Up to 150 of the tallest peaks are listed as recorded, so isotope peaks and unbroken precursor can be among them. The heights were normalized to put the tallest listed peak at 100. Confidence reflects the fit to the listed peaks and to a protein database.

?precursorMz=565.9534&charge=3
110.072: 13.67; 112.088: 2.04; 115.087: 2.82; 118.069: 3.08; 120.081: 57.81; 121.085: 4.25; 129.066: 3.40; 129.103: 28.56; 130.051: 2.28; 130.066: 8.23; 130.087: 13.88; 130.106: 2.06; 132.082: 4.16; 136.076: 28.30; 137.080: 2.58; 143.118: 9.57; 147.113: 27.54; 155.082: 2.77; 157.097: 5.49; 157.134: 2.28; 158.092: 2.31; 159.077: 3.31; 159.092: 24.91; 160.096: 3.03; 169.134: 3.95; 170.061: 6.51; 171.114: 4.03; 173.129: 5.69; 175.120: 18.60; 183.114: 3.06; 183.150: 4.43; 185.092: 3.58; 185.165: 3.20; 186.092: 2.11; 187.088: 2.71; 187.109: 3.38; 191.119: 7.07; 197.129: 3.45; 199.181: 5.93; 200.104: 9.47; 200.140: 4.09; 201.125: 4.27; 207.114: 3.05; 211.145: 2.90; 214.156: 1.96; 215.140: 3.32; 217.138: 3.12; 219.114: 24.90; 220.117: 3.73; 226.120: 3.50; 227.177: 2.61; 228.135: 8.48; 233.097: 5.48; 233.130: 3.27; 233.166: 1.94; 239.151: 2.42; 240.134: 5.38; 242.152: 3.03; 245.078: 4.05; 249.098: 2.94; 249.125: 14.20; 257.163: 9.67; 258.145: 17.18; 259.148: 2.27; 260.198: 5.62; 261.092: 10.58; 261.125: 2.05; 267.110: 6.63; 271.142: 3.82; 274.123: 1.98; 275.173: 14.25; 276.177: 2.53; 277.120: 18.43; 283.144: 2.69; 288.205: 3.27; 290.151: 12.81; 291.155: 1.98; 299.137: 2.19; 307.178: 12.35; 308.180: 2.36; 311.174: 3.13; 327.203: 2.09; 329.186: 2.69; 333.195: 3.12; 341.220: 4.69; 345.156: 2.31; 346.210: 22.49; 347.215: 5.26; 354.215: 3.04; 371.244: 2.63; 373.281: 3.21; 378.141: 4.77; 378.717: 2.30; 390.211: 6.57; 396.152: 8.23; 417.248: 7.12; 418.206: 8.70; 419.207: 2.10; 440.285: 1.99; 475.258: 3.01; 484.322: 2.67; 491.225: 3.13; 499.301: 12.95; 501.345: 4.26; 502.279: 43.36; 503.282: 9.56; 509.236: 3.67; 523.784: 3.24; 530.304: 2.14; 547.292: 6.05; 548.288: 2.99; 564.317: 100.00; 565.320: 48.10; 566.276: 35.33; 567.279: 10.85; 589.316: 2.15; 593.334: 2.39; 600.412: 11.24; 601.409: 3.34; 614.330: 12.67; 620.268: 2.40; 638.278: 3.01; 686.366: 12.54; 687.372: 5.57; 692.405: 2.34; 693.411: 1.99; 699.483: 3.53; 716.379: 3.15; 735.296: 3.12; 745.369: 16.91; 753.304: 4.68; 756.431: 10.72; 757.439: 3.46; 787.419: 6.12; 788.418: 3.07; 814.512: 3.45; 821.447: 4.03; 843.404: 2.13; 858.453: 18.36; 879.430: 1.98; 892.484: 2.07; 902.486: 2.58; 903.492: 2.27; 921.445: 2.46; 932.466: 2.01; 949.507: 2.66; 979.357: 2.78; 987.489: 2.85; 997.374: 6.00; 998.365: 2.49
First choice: EHELEDEDVVQIIK
Est. probability: 90%
Calculated monoisotopic mass: 1694.8363 Da; Matched intensity: 15%; Bonds covered: 12 of 13; Stretches of unproven order: E1-H2
What each peak is:
110.07 → imm(H)
129.10 → y(1)-H2O
130.09 → y(1)-NH3
147.11 → y(1)
249.10 → b(2)-H2O
260.20 → y(2)
267.11 → b(2)
373.28 → y(3)
378.14 → b(3)-H2O
396.15 → b(3)
484.32 → y(4)-NH3
491.23 → b(4)-H2O
501.35 → y(4)
509.24 → b(4)
600.41 → y(5)
620.27 → b(5)-H2O
638.28 → b(5)
699.48 → y(6)
735.30 → b(6)-H2O
753.30 → b(6)
814.51 → y(7)
979.36 → b(8)-H2O
997.37 → b(8)

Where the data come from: Protease for the digest: trypsin. MS/MS fragmentation: HCD.